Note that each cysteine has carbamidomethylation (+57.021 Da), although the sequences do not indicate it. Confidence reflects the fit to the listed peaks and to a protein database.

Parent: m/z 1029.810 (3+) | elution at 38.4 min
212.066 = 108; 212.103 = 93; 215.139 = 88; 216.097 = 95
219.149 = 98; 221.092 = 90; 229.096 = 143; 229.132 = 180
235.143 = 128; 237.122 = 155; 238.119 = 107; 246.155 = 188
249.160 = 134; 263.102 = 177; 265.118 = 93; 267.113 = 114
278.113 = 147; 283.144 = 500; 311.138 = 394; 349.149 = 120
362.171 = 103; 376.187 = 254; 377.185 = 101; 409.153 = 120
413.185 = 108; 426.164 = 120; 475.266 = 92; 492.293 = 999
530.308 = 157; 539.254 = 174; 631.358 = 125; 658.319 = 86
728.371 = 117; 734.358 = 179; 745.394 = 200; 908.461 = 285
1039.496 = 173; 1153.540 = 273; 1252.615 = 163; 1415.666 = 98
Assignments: 246.155 [y2+], 530.308 [y5+], 631.358 [y6+], 745.394 [y7+], 908.461 [y8+], 1039.496 [y9+], 1153.540 [y10+], 1252.615 [y11+], 1415.666 [y12+], 215.139 [b2+], 229.132 [y2-NH3+], 728.371 [y7-NH3+], 349.149 [int(YGQ)], 377.185 [int(VYN)], 409.153 [int(NMY)]
Candidate sequences: {"ITYGQGSGTAVYNNNMYVNMYNTGNIAR picked at isotope +1": "85%", "none of these": "15%"}
Chemical formula: C132H200N38O44S2
Matched intensity: 34%
Source protein: Olfactomedin-4 (OLFM4, Q6UX06)
Species: Homo sapiens
Measured neutral mass: 3086.408 Da (M+1 peak)
Residues the ladder does not order: I1-T2, Y3-M16, G24-I26, A27-R28

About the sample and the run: The sample was sourced from Homo sapiens. Sample conditions: material: urinary exosomes. Proteins were digested with trypsin. Fragment ions were generated by HCD.